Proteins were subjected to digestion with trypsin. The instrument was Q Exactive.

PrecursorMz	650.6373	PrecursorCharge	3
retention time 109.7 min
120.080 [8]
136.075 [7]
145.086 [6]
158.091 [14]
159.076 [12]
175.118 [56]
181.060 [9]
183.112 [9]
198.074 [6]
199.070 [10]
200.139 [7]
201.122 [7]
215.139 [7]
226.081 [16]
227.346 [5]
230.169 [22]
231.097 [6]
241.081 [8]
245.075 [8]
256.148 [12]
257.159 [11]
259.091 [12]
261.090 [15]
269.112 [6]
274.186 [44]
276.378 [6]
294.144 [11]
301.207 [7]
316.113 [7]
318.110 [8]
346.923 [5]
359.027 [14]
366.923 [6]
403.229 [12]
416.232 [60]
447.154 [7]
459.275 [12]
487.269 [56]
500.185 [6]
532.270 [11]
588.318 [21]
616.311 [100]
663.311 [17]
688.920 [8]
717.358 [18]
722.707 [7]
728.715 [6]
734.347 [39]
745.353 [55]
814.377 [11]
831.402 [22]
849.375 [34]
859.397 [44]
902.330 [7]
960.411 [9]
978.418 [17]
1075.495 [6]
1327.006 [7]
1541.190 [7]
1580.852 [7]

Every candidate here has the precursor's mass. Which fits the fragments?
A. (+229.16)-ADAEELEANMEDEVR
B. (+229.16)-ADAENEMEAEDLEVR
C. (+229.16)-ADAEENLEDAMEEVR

Option C, (+229.16)-ADAEENLEDAMEEVR.

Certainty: 99%
Fragment matches: {"175.118": "y1", "274.186": "y2", "403.229": "y3", "532.270": "y4", "663.311": "y5", "734.347": "y6", "849.375": "y7", "978.418": "y8", "301.207": "b1", "416.232": "b2", "487.269": "b3", "616.311": "b4", "745.353": "b5", "859.397": "b6", "158.091": "y1-NH3", "257.159": "y2-NH3", "960.411": "y8-H2O", "459.275": "a3", "588.318": "a4", "717.358": "a5", "831.402": "a6", "231.097": "internal EE-CO", "241.081": "internal EE-H2O", "245.075": "internal ED", "259.091": "internal EE", "261.090": "internal ME", "316.113": "internal DAE", "318.110": "internal DAM", "447.154": "internal EDAM", "230.169": "tag ion"}